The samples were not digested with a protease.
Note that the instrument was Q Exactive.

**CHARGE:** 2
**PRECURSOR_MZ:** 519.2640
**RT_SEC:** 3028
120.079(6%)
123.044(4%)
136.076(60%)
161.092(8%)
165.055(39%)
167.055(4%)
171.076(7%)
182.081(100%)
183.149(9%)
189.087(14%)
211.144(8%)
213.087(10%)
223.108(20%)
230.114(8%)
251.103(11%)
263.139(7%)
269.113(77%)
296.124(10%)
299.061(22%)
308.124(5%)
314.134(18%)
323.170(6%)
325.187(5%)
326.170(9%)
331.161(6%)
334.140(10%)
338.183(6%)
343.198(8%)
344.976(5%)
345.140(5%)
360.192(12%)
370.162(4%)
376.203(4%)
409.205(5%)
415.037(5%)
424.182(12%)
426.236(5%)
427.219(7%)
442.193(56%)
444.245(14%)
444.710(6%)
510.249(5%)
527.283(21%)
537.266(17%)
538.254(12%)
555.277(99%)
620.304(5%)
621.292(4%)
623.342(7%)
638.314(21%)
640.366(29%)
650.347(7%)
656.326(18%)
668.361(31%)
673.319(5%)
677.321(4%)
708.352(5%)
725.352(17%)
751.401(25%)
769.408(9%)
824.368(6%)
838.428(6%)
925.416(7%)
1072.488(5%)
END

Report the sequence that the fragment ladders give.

The precursor at m/z 519.2640, charge 2+, has a neutral mass of 1036.513 Da.

Reading the y ions from the C-terminus, with water plus a proton (19.018) as the start:
y1 182.081: +163.063 = Y
y2 269.113: +87.032 = S
y3 370.162: +101.049 = T
Gap between the last y ion and the whole peptide (MH+): 667.36 = a stretch of undetermined residues

b ions: N-terminus first, starting mass one proton (1.007):
b2 211.144: +210.137 = a mass that would fit L/I + P
b3 326.170: +115.026 = D
b4 427.219: +101.049 = T
b5 555.277: +128.058 = Q
b6 668.361: +113.084 = L/I
b7 769.408: +101.047 = T
From the end of the b ladder to the whole peptide (MH+, less water): 250.10 = a mass that would fit S + Y

Putting the steps together: (210.137 Da)DTQLTSY. This is not a full sequence. L = Leu or Ile.

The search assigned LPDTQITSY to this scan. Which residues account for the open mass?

210.137 = LP (calculated 210.137)
Total: 1036.508 Da calculated, 1036.513 Da from the precursor.

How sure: 0.98
Peak assignments:
182.08,y1
269.11,y2
370.16,y3
211.14,b2
326.17,b3
427.22,b4
555.28,b5
668.36,b6
769.41,b7
251.10,y2-H2O
409.21,b4-H2O
537.27,b5-H2O
538.25,b5-NH3
650.35,b6-H2O
751.40,b7-H2O
838.43,b8-H2O
183.15,a2
527.28,a5
640.37,a6
161.09,int(TS-CO)
171.08,int(TS-H2O)
189.09,int(TS)
213.09,int(PD)
230.11,int(TQ)
296.12,int(PDT-H2O)
314.13,int(PDT)
325.19,int(TQI-H2O)
343.20,int(TQI)
345.14,int(DTQ)
442.19,int(PDTQ)
444.25,int(TQIT)
656.33,int(PDTQIT)
136.08,immonium Y